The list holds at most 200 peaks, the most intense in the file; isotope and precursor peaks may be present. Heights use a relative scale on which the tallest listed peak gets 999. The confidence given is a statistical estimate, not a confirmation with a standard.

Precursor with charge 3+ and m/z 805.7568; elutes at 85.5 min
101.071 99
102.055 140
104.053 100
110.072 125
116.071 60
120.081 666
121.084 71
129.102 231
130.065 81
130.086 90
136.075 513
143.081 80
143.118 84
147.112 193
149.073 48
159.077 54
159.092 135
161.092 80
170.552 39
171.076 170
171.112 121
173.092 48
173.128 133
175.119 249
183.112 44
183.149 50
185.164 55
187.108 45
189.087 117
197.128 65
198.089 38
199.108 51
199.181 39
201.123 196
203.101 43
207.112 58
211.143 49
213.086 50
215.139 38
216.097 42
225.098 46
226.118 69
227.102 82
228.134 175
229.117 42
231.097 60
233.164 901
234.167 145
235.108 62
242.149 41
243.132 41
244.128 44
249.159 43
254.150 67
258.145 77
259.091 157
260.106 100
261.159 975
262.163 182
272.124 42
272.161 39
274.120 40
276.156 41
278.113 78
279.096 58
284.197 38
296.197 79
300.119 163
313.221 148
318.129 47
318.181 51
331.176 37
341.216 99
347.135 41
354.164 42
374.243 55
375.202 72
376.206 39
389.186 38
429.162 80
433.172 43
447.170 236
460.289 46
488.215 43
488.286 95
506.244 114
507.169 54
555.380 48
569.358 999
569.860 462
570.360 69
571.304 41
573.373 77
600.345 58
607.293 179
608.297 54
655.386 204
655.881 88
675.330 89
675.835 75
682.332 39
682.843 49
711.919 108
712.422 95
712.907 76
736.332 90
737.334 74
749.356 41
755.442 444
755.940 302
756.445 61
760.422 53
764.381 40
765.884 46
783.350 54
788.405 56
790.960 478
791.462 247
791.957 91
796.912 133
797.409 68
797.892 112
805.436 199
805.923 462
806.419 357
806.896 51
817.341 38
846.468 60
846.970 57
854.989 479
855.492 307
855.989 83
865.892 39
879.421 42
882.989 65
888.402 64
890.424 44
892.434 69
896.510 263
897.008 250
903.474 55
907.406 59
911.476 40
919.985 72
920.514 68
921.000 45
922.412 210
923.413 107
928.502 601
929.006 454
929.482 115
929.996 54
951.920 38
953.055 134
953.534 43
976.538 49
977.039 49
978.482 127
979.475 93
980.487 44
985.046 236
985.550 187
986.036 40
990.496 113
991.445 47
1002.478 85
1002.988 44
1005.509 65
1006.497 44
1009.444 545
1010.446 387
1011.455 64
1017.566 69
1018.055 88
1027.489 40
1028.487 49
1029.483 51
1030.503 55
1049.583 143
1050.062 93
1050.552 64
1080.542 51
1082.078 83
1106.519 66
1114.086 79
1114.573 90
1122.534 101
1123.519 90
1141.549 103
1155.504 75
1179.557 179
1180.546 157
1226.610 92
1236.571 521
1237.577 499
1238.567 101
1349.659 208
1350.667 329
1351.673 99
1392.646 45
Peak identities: y1 at 175.119 | y10++ at 569.358 | y12++ at 655.386 | y13++ at 711.919 | y14++ at 755.442 | y15++ at 790.960 | y16++ at 854.989 | y17++ at 928.502 | y18++ at 985.046 | y19++ at 1049.583 | y20++ at 1114.086 | b2 at 189.087 | b3 at 318.129 | b4 at 447.170 | b10 at 1106.519 | y16-NH3++ at 846.468 | y17-CH4SO++ at 896.510 | y17-NH3++ at 919.985 | y18-NH3++ at 976.538 | y19-CH4SO++ at 1017.566 | b2-H2O at 171.076 | b3-H2O at 300.119 | b4-H2O at 429.162 | b7-H2O at 817.341 | a2 at 161.092 | internal-ASL-H2O at 254.150 | internal-SLG at 258.145 | internal-ASL at 272.161 | internal-M(+15.99)QA at 347.135 | internal-IM(+15.99)Q at 389.186 | Q immonium at 101.071 | E immonium at 102.055 | M immonium at 104.053 | y10++ isotope at 569.860 | y10++ 2nd isotope at 570.360 | y13++ isotope at 712.422 | y14++ isotope at 755.940 | y14++ 2nd isotope at 756.445 | y15++ isotope at 791.462 | y15++ 2nd isotope at 791.957 | y16-NH3++ isotope at 846.970 | y16++ isotope at 855.492 | y16++ 2nd isotope at 855.989 | y17-CH4SO++ isotope at 897.008 | y17++ isotope at 929.006 | y18-NH3++ isotope at 977.039 | y18++ isotope at 985.550
Leading candidate: STEEIM(+15.99)QASLGDPSRPLLLSVR, 0.99
Formula: C102H175N29O36S; Monoisotopic mass: 2414.2475 Da; Matched intensity: 34%; Backbone bonds with an ion: 11 of 21; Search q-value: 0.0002; Neutral mass: 2414.249 Da; Order taken from the database: S1-T2, G11-D12, P13-V21
Further peaks fit a co-eluting peptide: LFIGGISWETTEEK (2+), giving y1 at 147.112 | b2 at 261.159 | y2 at 276.156 | b3 at 374.243 | b5 at 488.286 | y4 at 506.244 | y5 at 607.293 | y6 at 736.332 | y7 at 922.412 | y8 at 1009.444 | y9 at 1122.534 | y10 at 1179.557 | y11 at 1236.571 | y12 at 1349.659

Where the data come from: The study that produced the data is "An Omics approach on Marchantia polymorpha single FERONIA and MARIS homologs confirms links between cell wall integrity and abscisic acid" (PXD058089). The origin of the sample is Marchantia polymorpha. Conditions of this sample: run type: fraction series; material: thallus with rhizoids; pooled conditions: Tak-1, Tak-2, Mpfer-1, Mpmri-1; extract: strong cation exchange fractionation; fraction: SCX fraction 8. The proteins had been digested by trypsin. These are HCD spectra acquired on Q Exactive Plus.